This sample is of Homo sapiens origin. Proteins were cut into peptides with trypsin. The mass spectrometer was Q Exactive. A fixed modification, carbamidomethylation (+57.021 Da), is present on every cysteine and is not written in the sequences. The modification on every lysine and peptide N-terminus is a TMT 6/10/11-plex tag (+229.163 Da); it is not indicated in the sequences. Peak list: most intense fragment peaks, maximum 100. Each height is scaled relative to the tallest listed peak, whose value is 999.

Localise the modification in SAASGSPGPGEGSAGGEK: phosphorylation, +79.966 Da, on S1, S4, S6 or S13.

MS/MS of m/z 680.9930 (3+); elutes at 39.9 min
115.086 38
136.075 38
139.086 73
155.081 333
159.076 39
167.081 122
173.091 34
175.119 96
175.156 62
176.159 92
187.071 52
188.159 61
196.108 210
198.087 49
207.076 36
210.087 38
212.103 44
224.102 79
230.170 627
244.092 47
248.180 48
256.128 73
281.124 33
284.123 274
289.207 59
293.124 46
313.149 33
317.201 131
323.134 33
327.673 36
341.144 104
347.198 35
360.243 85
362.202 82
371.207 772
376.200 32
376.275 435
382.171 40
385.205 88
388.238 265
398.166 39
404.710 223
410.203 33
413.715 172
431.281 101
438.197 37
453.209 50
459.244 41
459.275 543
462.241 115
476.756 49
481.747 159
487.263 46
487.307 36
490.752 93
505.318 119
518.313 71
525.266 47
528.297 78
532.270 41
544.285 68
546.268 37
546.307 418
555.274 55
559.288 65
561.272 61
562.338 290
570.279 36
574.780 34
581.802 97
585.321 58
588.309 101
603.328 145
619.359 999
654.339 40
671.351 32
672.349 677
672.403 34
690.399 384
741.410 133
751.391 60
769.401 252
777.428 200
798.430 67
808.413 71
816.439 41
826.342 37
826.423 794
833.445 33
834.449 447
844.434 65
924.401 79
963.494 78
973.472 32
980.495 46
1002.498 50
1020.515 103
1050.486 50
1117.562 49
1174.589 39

The modified site is S6, giving SAASGS[+79.9663]PGPGEGSAGGEK. Judged by b4 at 546.307 and b5 at 603.328, the fit is to S6 and not to S4. Supporting ion data: b2 at 388.238, b3 at 459.275 and b4 at 546.307. Fit: S6, not S1. Judged by y6 at 777.428, y7 at 834.449 and y9 at 1020.515, the fit is to S6 and not to S13.

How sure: 99%
Peak identities: {"376.28": "y1", "505.32": "y2", "562.34": "y3", "619.36": "y4", "690.40": "y5", "777.43": "y6", "834.45": "y7", "963.49": "y8", "1020.52": "y9", "1117.56": "y10", "559.29": "y10^2", "1174.59": "y11", "317.20": "b1", "388.24": "b2", "459.28": "b3", "546.31": "b4", "603.33": "b5", "924.40": "b8", "487.31": "y2-H2O", "816.44": "y7-H2O", "1002.50": "y9-H2O", "528.30": "b4-H2O", "585.32": "b5-H2O", "672.35": "b6-H3PO4", "769.40": "b7-H3PO4", "826.42": "b8-H3PO4", "980.50": "b10-H3PO4", "289.21": "a1", "360.24": "a2", "431.28": "a3", "518.31": "a4", "155.08": "int PG", "159.08": "int AS", "187.07": "int GE", "212.10": "int GPG", "244.09": "int GEG", "284.12": "int PGE", "341.14": "int GPGE", "438.20": "int PGPGE", "230.17": "tag ion"}